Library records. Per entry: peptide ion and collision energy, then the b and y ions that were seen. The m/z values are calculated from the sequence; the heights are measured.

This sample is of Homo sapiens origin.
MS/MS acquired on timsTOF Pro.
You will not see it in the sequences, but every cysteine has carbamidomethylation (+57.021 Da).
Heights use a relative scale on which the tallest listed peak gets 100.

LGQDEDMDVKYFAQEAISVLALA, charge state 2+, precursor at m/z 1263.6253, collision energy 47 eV
573.361	69	y6
658.268	83	b6
686.445	16	y7
886.524	56	y9
904.335	91	b8
1003.404	100	b9
1014.583	59	y10
1294.562	13	b11

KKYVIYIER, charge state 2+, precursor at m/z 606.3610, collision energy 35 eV
420.261	77	b3
519.329	43	b4
580.309	58	y4
693.393	58	y5
792.461	100	y6
955.525	55	y7
1083.620	55	y8

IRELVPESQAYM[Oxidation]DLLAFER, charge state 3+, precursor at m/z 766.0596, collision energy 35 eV
304.162	85	y2
354.724	50	b6²⁺
419.245	57	b7²⁺
451.230	36	y3
462.761	61	b8²⁺
505.752	27	y8²⁺
512.319	35	b4
522.267	100	y4
562.309	32	b10²⁺
587.284	44	y9²⁺
611.388	76	b5
635.351	40	y5
643.841	30	b11²⁺
686.832	29	y11²⁺
730.348	10	y12²⁺
748.435	22	y6
831.414	32	b14²⁺
837.483	15	b7
843.396	56	y14²⁺
863.462	47	y7
892.930	34	y15²⁺
923.474	37	b16²⁺
924.515	51	b8
997.009	65	b17²⁺
1010.498	29	y8
1052.573	31	b9
1123.611	19	b10
1173.561	24	y9
1286.674	24	b11